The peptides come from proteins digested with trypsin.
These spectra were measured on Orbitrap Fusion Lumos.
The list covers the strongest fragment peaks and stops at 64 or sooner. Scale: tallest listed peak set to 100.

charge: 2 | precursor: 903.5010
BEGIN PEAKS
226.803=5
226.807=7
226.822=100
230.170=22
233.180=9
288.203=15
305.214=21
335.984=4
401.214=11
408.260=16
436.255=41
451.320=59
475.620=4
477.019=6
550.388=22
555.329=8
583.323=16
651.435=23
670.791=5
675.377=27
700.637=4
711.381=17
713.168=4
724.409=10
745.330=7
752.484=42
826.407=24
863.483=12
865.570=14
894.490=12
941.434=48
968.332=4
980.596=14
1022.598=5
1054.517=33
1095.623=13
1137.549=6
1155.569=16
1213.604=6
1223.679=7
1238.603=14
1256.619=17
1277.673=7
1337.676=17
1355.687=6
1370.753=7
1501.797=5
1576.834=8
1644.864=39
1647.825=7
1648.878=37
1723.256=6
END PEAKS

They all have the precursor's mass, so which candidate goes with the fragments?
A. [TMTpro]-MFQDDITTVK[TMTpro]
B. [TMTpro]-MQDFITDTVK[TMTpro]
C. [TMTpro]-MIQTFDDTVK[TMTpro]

A; [TMTpro]-MFQDDITTVK[TMTpro]. Counting the matched b and y ions gives 18 for A, 10 for B and 8 for C.

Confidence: confident, 99%
Peaks accounted for: 305.214 whole tag, 408.260 a1, 436.255 b1, 451.320 y1, 550.388 y2, 555.329 a2, 583.323 b2, 651.435 y3, 711.381 b3, 752.484 y4, 826.407 b4, 865.570 y5, 894.490 parent-H2O^2+, 941.434 b5, 980.596 y6, 1054.517 b6, 1095.623 y7, 1137.549 b7-H2O, 1155.569 b7, 1223.679 y8, 1238.603 b8-H2O, 1256.619 b8, 1337.676 b9-H2O, 1355.687 b9, 1370.753 y9